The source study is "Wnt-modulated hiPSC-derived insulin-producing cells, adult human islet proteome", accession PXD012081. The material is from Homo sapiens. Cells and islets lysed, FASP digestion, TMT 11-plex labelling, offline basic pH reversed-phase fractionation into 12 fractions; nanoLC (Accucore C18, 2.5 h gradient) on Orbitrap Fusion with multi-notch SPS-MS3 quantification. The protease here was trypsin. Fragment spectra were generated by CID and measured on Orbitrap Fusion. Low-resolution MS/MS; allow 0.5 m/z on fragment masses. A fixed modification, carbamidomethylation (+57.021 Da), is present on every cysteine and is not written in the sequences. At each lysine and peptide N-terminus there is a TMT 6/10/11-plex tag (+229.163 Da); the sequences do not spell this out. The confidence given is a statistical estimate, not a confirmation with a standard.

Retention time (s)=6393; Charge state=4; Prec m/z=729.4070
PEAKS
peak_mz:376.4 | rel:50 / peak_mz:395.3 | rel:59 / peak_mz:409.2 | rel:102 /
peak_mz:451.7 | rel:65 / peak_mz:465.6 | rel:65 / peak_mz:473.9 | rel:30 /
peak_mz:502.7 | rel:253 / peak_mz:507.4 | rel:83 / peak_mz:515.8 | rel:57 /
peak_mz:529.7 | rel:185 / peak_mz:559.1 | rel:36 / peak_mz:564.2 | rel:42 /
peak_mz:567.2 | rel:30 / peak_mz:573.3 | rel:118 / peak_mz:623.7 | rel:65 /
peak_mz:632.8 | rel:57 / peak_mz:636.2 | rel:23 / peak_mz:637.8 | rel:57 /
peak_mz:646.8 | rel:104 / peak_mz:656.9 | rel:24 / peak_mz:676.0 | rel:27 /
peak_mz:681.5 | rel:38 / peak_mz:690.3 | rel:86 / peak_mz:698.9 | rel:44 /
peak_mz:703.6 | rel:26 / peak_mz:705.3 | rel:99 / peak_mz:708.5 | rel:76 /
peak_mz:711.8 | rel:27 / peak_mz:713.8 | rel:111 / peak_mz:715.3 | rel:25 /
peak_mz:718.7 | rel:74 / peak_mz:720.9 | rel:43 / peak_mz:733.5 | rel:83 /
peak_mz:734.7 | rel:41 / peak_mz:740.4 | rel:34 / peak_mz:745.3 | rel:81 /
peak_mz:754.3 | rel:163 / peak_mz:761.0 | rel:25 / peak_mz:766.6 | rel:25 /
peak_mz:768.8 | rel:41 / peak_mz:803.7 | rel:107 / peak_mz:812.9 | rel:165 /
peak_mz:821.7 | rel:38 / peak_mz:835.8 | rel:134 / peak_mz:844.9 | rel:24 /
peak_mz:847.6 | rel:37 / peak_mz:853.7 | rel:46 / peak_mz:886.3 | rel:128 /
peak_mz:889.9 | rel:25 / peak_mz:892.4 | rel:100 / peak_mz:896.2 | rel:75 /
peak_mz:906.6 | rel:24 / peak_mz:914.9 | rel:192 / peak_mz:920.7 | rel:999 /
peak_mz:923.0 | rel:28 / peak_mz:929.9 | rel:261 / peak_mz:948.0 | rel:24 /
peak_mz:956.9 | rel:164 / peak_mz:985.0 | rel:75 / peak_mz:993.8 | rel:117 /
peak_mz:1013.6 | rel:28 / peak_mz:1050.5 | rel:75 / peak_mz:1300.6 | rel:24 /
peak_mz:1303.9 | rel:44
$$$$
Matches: {"KTQLQSFSQYIENRPEMK": "99%"}
Modifications: only the fixed ones | Elemental formula: C121[13C]12H215N30[15N]3O37S | Calculated mass: 2913.5991 Da | Mass error: -0.1 ppm | Matched intensity: 63% | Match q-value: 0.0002 | Species: Homo sapiens | Precursor neutral mass: 2913.599 Da
Annotation: {"y13-H2O(2+)": 920.7, "y13(2+) or b4": 929.9, "y6(2+)": 502.7, "b5(2+)": 529.7, "y11(2+)": 812.9, "b12(2+)": 956.9, "b9(2+)": 754.3, "b10(2+)": 835.8, "y12(2+)": 886.3, "b6(2+)": 573.3, "y14(2+)": 993.8, "b16(3+) or y11-H2O(2+)": 803.7, "b7(2+)": 646.8, "b3(2+)": 409.2, "b11(2+)": 892.4, "y9(2+)": 705.3, "b8(2+)": 690.3, "y4": 733.5, "y2": 507.4, "y1": 376.4, "b13(2+)": 1013.6}